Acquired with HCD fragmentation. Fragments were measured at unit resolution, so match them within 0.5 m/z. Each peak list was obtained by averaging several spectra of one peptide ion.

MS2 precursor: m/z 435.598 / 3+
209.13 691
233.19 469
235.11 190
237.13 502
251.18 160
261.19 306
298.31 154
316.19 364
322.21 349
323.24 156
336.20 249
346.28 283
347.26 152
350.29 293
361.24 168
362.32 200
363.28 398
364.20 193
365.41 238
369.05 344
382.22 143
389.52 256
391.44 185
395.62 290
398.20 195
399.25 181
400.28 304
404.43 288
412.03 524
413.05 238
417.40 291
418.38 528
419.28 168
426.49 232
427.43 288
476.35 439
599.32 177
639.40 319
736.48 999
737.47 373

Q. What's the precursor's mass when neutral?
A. 1303.772 Da, where the mass equals 3 times (m/z − 1.00728).

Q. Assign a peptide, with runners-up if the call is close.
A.
#1 AHLL[Label:13C(6)]KPYLTSR: 99%

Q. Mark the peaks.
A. 736.48 = y6; 209.13 = b2; 412.03 = y10+++; 476.35 = y4; 363.28 = y3; 737.47 = y6 isotope; 322.21 = b3; 369.05 = y6++; 639.40 = y5

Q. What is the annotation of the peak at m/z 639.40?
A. m/z 639.40 is labelled y5, which refers to the last 5 residues (YLTSR), charge 1+.